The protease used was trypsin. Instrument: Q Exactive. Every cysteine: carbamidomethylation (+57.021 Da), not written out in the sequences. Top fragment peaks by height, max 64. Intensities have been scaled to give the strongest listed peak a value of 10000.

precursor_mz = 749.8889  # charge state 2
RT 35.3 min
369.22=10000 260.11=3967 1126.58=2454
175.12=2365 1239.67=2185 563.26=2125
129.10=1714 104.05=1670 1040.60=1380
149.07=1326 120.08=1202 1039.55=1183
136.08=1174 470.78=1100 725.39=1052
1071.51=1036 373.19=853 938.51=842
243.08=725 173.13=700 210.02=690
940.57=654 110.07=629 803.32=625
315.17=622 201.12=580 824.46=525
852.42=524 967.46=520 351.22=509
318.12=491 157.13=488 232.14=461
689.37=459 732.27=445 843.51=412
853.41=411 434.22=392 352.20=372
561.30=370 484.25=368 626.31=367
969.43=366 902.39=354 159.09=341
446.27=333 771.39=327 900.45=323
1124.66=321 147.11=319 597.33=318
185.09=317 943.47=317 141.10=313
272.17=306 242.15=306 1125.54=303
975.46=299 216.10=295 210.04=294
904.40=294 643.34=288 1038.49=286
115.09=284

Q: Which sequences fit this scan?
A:
* MQLSTNVQLDPPR [99%]

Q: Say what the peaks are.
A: {"imm(M)": 104.05, "LS-CO internal": 173.13, "y1": 175.12, "LS internal": 201.12, "TN internal": 216.10, "QL internal": 242.15, "b2-NH3": 243.08, "b2": 260.11, "y2": 272.17, "TNV internal": 315.17, "y3-H2O": 351.22, "y3-NH3": 352.20, "y3": 369.22, "b3": 373.19, "y4": 484.25, "y5": 597.33, "y6": 725.39, "y7": 824.46, "y8": 938.51, "y9": 1039.55, "y10": 1126.58, "y11": 1239.67}

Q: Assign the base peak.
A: That peak, m/z 369.22, is y3: the last 3 residues (PPR), charge 1+.

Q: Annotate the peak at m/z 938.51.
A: The peak at m/z 938.51 belongs to y8, i.e. the last 8 residues (NVQLDPPR), charge 1+.